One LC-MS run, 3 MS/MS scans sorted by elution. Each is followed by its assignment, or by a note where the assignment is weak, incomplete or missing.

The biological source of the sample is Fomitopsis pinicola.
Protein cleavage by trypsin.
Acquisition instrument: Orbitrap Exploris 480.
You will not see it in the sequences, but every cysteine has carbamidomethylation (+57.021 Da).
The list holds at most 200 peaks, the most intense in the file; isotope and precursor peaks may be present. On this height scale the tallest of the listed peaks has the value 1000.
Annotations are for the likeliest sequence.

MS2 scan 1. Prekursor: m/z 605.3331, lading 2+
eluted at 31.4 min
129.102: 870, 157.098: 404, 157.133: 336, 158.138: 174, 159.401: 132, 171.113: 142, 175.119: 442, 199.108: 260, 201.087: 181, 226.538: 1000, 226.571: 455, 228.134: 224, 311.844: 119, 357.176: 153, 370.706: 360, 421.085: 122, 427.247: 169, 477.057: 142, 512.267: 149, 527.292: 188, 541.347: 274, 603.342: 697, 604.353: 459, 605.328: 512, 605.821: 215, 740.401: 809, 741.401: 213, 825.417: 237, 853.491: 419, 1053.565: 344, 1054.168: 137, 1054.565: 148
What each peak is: 129.10 (a2); 157.10 (b2); 171.11 (int(VA)); 175.12 (y1); 201.09 (int(AE)); 228.13 (b3); 357.18 (b4); 370.71 (y6++); 427.25 (y7++); 527.29 (y9++); 603.34 (y5); 605.33 (precursor++); 740.40 (y6); 741.40 (y6 isotope); 853.49 (y7); 1053.57 (y9); 1054.57 (y9 isotope)
Top candidate: GVAELHSELVR
Match probability: 0.99
Theoretical neutral mass: 1208.6513 Da; Precursor error: +0.3 ppm; Cleavage: one end was not made by the enzyme

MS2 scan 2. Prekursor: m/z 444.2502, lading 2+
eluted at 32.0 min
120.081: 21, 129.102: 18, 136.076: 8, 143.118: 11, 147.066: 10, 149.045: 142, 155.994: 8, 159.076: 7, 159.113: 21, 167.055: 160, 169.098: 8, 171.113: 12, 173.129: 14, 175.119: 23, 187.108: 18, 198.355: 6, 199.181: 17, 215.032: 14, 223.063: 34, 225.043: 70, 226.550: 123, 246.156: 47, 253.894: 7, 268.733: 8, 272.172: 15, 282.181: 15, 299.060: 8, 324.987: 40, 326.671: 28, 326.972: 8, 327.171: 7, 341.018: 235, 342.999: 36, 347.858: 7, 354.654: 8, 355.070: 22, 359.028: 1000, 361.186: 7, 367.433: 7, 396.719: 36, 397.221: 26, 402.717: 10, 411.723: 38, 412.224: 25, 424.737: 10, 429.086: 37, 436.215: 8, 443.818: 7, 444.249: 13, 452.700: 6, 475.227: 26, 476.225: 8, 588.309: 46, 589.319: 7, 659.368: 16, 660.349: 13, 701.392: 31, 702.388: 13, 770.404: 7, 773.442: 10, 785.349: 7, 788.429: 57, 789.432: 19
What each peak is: 159.11 (a2); 169.10 (b2-H2O); 175.12 (y1); 187.11 (b2); 246.16 (y2); 282.18 (b3-H2O); 361.19 (y3); 444.25 (precursor++); 475.23 (y4); 588.31 (y5); 701.39 (y6); 788.43 (y7); 789.43 (y7 isotope)
Top candidate: VSLLNDAR
Match probability: 0.70
Alternative assignments: VSLINDAR, probability 0.20
I/L variants: identical fragment masses.

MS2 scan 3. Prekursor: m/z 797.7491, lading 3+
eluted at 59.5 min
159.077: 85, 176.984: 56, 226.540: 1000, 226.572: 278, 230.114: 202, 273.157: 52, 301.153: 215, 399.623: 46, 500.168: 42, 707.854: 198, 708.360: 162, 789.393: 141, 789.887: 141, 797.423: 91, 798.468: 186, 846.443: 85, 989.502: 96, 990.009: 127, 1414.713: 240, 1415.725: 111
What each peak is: 159.08 (b2); 230.11 (b3); 273.16 (a4); 301.15 (b4); 707.85 (y12++); 708.36 (y12++ isotope); 789.39 (y13++); 789.89 (y13++ isotope); 989.50 (y17++); 990.01 (y17++ isotope); 1414.71 (y12); 1415.73 (y12 isotope)
Top candidate: SAAAITSVLYPNDHTTFGKELR
Match probability: 0.90
Theoretical neutral mass: 2390.2230 Da; Precursor error: +1.0 ppm; Cleavage: one end was not made by the enzyme